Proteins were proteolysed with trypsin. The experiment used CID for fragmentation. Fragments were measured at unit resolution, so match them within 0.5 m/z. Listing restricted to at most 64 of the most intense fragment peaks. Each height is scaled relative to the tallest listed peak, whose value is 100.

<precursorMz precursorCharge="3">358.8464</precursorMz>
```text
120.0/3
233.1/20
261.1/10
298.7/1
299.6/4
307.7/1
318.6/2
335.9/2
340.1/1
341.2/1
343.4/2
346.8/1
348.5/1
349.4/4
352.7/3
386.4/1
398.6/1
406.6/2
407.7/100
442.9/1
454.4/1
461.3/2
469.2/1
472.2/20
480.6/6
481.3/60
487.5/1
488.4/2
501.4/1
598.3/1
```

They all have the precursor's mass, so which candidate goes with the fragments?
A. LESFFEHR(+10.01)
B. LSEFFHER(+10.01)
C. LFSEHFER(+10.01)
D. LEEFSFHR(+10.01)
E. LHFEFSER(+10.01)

C, LFSEHFER(+10.01). Compare the matched b and y ions: 3 for A, 3 for B, 8 for C, 2 for D and 2 for E.

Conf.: 0.99
Fragment assignments:
| m/z | ion |
|---|---|
| 120.0 | immonium F |
| 233.1 | a_2 |
| 261.1 | b_2 |
| 299.6 | y_4^2 |
| 407.7 | y_6^2 |
| 461.3 | y_3 |
| 472.2 | y_7-H2O^2 |
| 481.3 | y_7^2 |